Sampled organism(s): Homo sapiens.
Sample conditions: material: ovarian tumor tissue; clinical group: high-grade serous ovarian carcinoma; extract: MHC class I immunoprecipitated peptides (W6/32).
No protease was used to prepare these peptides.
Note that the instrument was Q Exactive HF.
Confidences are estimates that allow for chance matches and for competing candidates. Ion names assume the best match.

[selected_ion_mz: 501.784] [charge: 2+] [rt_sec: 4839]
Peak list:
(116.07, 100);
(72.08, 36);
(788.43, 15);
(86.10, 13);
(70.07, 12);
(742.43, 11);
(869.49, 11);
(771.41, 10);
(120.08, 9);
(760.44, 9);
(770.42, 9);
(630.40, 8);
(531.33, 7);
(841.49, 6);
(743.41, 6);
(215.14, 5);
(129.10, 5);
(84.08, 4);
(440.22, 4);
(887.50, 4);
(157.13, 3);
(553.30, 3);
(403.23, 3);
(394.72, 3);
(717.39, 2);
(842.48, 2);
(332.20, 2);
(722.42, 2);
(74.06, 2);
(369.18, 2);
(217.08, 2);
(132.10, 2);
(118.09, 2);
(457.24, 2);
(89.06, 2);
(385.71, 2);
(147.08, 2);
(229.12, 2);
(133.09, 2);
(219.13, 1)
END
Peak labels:
116.07  y1
215.14  y2
457.24  b4
717.39  b6
788.43  b7
394.72  b7++
887.50  b8
369.18  b3-NH3
440.22  b4-NH3
553.30  b5-NH3
770.42  b7-H2O
771.41  b7-NH3
385.71  b7-H2O++
869.49  b8-H2O
760.44  a7
332.20  int ALF
403.23  int ALFA
70.07  P immonium
72.08  V immonium
84.08  K-NH3 immonium
86.10  L/I immonium
120.08  F immonium
Putative peptide: QEKALFAVP
Assignment confidence: 98%
Mods: none
Molecular formula: C47H75N11O13
Calculated mass: 1001.5546 Da
Intensity explained: 80%
Cleavages seen: 4 of 8
Source protein: Cleavage and polyadenylation specificity factor subunit 5 (NUDT21, O43809)
Location: 180-188
Protein's organism: Homo sapiens
Measured neutral mass: 1001.553 Da
Order taken from the database: Q1-A4, L5-F6